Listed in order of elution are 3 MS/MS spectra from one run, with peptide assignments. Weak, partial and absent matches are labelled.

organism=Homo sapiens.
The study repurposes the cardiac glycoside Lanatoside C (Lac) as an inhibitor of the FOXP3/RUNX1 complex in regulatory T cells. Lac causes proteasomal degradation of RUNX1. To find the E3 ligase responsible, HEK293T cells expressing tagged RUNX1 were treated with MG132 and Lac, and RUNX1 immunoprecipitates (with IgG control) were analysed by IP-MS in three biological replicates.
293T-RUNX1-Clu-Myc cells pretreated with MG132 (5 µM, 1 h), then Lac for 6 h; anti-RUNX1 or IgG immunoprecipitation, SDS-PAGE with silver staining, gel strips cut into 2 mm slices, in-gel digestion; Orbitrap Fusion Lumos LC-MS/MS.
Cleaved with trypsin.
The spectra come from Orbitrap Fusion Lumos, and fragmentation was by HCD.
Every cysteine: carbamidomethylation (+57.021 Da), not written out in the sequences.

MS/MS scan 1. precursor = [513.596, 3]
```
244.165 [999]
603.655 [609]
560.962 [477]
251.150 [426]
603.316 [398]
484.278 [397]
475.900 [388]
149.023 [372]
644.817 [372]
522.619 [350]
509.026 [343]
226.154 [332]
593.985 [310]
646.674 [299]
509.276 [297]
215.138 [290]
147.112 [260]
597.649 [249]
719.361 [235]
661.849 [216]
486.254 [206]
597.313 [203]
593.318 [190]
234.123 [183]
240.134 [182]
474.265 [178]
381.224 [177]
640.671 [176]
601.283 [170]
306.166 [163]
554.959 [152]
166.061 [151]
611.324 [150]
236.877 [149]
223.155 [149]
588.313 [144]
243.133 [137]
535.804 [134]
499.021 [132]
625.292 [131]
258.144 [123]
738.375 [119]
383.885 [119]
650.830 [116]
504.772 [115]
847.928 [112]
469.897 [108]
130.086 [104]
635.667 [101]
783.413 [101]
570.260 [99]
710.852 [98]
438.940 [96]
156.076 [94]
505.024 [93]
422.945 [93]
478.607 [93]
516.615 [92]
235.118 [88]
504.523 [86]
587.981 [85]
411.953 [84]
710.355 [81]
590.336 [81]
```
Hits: not identified

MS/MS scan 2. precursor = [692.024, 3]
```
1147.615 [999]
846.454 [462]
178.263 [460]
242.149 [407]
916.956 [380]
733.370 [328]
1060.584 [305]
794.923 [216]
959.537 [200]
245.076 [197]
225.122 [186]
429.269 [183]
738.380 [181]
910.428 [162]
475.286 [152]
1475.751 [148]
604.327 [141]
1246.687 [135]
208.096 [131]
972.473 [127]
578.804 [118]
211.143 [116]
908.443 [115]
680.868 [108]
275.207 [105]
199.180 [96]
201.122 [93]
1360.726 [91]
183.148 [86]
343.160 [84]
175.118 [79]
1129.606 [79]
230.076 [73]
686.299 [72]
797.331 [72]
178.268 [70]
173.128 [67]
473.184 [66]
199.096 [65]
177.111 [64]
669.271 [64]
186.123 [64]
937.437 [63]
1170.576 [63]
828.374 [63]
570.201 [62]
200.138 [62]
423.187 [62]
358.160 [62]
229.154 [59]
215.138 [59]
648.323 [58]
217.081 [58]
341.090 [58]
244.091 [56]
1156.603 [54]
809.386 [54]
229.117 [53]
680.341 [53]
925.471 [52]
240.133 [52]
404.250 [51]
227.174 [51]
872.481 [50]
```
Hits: {"LQN[+0.9840]ELDNVSTLLEEAEKK": "98%"}
PTMs: deamidation on N3 | Matched intensity: 69% | Organism: Homo sapiens | Order not shown by the fragments: L1-Q2, N3-E4
Identified fragments: 199.180 = LL-CO internal | 201.122 = LD-CO internal | 215.138 = TL internal | 217.081 = N[+0.9840]E-CO internal | 225.122 = b2-NH3 | 227.174 = LL internal | 229.117 = LD internal | 230.076 = DN internal | 242.149 = b2 | 244.091 = QN[+0.9840] internal | 245.076 = N[+0.9840]E internal | 275.207 = y2 | 343.160 = LDN internal | 358.160 = N[+0.9840]EL internal | 404.250 = y3 | 473.184 = N[+0.9840]ELD internal | 475.286 = y4 | 604.327 = y5 | 680.868 = y12(2+) | 733.370 = y6 | 738.380 = y13(2+) | 794.923 = y14(2+) | 828.374 = b7 | 846.454 = y7 | 908.443 = y16-NH3(2+) | 916.956 = y16(2+) | 959.537 = y8 | 972.473 = y17-NH3(2+) | 1060.584 = y9 | 1129.606 = y10-H2O | 1147.615 = y10 | 1246.687 = y11 | 1360.726 = y12 | 1475.751 = y13

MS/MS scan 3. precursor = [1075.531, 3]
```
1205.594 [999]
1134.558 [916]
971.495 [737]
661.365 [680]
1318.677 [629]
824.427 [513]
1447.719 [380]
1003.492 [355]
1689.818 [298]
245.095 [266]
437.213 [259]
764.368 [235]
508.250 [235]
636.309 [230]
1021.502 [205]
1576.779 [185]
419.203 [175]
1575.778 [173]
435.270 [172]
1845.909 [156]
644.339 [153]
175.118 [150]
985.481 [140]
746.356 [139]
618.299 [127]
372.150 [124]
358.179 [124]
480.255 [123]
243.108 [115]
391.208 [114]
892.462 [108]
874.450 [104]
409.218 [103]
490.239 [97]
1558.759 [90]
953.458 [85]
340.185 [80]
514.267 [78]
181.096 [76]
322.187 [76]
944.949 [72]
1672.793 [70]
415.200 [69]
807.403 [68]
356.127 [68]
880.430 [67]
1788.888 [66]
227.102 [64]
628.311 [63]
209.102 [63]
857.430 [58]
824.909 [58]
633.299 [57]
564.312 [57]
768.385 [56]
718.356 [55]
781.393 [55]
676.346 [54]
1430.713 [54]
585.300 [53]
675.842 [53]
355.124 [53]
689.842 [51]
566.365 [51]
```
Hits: {"EGIHAQQKEPM[+15.9949]IGVNQELAYFYPELFR as its M+1 isotope": "90%"}
PTMs: oxidation on M11 | Matched intensity: 92% | Organism: Bos taurus | Order not shown by the fragments: E1-H4, P10-M11
Identified fragments: 175.118 = y1 | 209.102 = HA internal | 227.102 = EP internal | 243.108 = NQ internal | 245.095 = PM[+15.9949] internal | 322.187 = y2 | 340.185 = PEL internal | 358.179 = PM[+15.9949]I internal | 372.150 = NQE internal | 409.218 = a4 | 415.200 = PM[+15.9949]IG internal | 419.203 = b4-H2O | 435.270 = y3 | 437.213 = b4 | 480.255 = a5 | 490.239 = b5-H2O | 508.250 = b5 | 514.267 = PM[+15.9949]IGV internal | 564.312 = y4 | 618.299 = b6-H2O | 628.311 = PM[+15.9949]IGVN internal | 633.299 = b11(2+) | 636.309 = b6 | 644.339 = y5-NH3 | 661.365 = y5 | 689.842 = b12(2+) | 718.356 = b13(2+) | 746.356 = b7-H2O | 764.368 = b7 | 807.403 = y6-NH3 | 824.427 = y6 | 824.909 = b15(2+) | 874.450 = b8-H2O | 880.430 = b16-NH3(2+) | 892.462 = b8 | 944.949 = b17-NH3(2+) | 953.458 = b17(2+) | 971.495 = y7 | 1003.492 = b9-H2O | 1021.502 = b9 | 1134.558 = y8 | 1205.594 = y9 | 1318.677 = y10 | 1447.719 = y11 | 1558.759 = y12-NH3 | 1575.778 = y12 | 1576.779 = y12+i | 1672.793 = y13-NH3 | 1689.818 = y13 | 1788.888 = y14 | 1845.909 = y15